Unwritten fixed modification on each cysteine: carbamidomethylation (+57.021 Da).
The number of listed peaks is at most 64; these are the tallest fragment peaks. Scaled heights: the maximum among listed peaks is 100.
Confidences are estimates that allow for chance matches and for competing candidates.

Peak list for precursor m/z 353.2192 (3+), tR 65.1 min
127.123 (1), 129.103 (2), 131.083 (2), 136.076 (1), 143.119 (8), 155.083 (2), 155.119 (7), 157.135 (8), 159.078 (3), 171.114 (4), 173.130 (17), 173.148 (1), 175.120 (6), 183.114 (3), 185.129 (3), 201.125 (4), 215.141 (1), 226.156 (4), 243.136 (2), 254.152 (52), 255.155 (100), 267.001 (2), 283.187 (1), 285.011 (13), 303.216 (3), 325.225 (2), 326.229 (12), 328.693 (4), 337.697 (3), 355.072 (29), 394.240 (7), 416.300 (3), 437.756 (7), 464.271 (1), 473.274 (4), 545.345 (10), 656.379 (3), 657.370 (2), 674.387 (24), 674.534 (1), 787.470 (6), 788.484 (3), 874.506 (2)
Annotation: y2 at 303.216 | y4 at 545.345 | y5 at 674.387 | y5^2+ at 337.697 | y6 at 787.470 | y6^2+ at 394.240 | y1-H2O at 129.103 | y5-H2O at 656.379 | y5-H2O^2+ at 328.693 | b2-NH3 at 183.114 | b3-NH3 at 254.152
Top hit: AKALELERK, 0.95
Monoisotopic mass: 1056.6291 Da
Precursor mass error: +6.3 ppm
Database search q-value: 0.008
Protein match: Apolipoprotein L6 (APOL6, Q9BWW8)
Order taken from the database: A1-A3, L6-E7, R8-K9

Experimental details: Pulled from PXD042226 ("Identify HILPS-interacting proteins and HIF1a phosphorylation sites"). Sample from Homo sapiens. The study investigates how the hypoxia-induced long non-coding RNA HILPS promotes cell survival under hypoxia. Proteins bound to biotinylated sense HILPS RNA were compared with an antisense RNA control by pull-down and mass spectrometry. In a separate experiment, in vitro kinase reactions of recombinant GST-HIF1a with active PLK1 (T210D) or kinase-dead PLK1 (K82R) were analysed to map HIF1a phosphorylation sites. The sample: material: RNA pull-down eluate; treatment: bait: biotinylated antisense HILPS RNA (control). Peptides were produced with trypsin as the protease. The fragmentation method was HCD, and the measurements were made on Q Exactive.